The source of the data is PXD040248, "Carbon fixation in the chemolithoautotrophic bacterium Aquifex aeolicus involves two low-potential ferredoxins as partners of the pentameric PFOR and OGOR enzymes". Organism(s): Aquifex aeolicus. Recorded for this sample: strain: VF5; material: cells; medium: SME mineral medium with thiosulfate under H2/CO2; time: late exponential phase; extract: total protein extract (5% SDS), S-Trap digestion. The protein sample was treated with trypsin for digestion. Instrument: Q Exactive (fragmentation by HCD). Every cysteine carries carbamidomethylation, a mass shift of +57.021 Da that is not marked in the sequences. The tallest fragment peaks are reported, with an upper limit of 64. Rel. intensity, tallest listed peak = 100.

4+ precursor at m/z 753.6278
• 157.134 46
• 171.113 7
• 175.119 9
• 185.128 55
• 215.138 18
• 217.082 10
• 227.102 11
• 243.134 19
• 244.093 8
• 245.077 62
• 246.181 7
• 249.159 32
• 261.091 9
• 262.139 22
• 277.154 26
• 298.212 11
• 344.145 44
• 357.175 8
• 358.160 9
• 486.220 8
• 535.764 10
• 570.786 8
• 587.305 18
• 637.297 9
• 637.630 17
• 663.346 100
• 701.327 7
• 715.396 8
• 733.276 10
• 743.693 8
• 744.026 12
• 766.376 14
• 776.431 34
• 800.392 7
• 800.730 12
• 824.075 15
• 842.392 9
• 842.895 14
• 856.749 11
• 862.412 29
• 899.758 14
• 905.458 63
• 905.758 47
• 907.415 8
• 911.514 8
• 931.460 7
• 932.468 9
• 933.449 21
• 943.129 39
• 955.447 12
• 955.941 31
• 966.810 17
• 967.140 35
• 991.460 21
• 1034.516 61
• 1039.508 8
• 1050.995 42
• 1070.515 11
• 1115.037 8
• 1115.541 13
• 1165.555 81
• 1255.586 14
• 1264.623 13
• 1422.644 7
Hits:
1. LALEDAGIKPEEVDYINAHGTSTPLN(deam)DK | very likely, 95%
Modifications: deamidation on N26
Mass error: +1.6 ppm
Explained intensity: 39%
Observed mass: 3010.482 Da
Explained peaks: 185.128 b2, 157.134 a2, 344.145 internal EVD, 1050.995 y19++, 943.129 y26+++, 967.140 y27+++ isotope, 862.412 y24+++, 262.139 y2, 933.449 y9, 587.305 y5, 966.810 y27+++, 824.075 y23+++, 766.376 y14++, 1255.586 y12, 1115.541 y20++ isotope, 800.730 y22+++ isotope, 744.026 y20+++ isotope, 1070.515 y10, 298.212 b3, 535.764 y10++, 358.160 internal LED, 1115.037 y20++, 743.693 y20+++, 911.514 b9, 244.093 internal DAG, 357.175 internal DAGI, 800.392 y22+++